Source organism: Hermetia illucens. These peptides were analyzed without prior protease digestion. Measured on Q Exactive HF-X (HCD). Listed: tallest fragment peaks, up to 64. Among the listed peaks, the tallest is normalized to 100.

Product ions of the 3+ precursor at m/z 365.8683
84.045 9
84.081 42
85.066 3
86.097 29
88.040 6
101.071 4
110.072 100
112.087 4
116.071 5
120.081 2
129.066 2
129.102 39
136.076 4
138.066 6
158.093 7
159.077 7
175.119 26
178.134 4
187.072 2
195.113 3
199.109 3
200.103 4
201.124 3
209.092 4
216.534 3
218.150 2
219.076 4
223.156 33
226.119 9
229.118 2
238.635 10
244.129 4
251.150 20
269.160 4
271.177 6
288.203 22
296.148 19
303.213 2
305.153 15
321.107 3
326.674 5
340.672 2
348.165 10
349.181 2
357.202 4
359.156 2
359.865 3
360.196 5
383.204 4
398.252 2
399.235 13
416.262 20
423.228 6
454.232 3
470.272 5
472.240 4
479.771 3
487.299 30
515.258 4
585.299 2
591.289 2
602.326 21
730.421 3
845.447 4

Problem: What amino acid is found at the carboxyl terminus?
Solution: The residue is arginine (R).

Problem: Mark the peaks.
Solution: [(175.119, "y1+"), (288.203, "y2+"), (416.262, "y3+"), (487.299, "y4+"), (602.326, "y5+"), (730.421, "y6+"), (845.447, "y7+"), (423.228, "y7++"), (479.771, "y8++"), (251.150, "b2+"), (305.153, "b5++"), (340.672, "b6++"), (158.093, "y1-NH3+"), (271.177, "y2-NH3+"), (398.252, "y3-H2O+"), (399.235, "y3-NH3+"), (470.272, "y4-NH3+"), (585.299, "y5-NH3+"), (357.202, "y6-NH3++"), (348.165, "b3-H2O+"), (238.635, "b4-H2O++"), (591.289, "b5-H2O+"), (296.148, "b5-H2O++"), (223.156, "a2+"), (359.865, "precursor-H2O+++"), (360.196, "precursor-NH3+++"), (159.077, "internal DA-CO"), (187.072, "internal DA"), (200.103, "internal AQ"), (201.124, "internal ID-CO"), (229.118, "internal ID"), (244.129, "internal DK"), (359.156, "internal DKD"), (472.240, "internal IDKD"), (84.045, "Imm-Q-NH3"), (84.081, "Imm-K-NH3"), (86.097, "Imm-L/I"), (88.040, "Imm-D"), (101.071, "Imm-Q"), (110.072, "Imm-H"), (112.087, "Imm-R-NH3")]

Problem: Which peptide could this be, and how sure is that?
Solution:
1. HIDKDAQIR | 99%